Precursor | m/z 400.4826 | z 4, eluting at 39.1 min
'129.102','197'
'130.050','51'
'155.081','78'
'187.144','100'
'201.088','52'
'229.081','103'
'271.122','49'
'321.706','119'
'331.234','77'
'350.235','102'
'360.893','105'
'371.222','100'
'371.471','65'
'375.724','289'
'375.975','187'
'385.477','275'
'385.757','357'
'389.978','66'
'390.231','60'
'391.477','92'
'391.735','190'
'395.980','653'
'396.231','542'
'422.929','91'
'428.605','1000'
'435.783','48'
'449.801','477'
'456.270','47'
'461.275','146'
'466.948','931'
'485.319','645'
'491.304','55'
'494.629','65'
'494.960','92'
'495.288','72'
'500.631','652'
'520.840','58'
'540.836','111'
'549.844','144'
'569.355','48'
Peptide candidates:
- (ac)-GTDSRAAKALLARAR (confidence 0.99)
Modified residues: acetylation on the N-terminus
Elemental formula: C66H119N25O21
Calculated monoisotopic mass: 1597.9012 Da
Mass error: +0.0 ppm
Matched intensity: 72%
Bond coverage: 8 of 14
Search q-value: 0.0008
Protein match: Glutamate--cysteine ligase regulatory subunit (GCLM, P48507)
Location: 2-16
Precursor neutral mass: 1597.901 Da
Peak assignments:
428.605,y12^3
466.948,y13^3
395.980,prec-18^4
500.631,y14^3
485.319,y9^2
396.231,prec-17^4
449.801,y8^2
385.757,y7^2
375.724,y14^4
375.975,y14^4+i
321.706,y12^4
350.235,y6^2
520.840,y10^2
201.088,b2
271.122,b5-18^2
569.355,y5-17
456.270,y4-17

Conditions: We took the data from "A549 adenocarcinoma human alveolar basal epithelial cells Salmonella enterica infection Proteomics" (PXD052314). The study's record names Escherichia coli and Homo sapiens. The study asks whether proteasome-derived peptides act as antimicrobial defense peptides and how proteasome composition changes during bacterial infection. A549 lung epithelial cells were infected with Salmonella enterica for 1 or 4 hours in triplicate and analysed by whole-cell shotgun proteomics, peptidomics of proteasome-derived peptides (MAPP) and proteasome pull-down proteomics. Experimental condition: strain: A549; material: cells. No enzymatic digestion preceded the measurement of these peptides. Fragmentation by HCD; spectra measured on Orbitrap Exploris 480.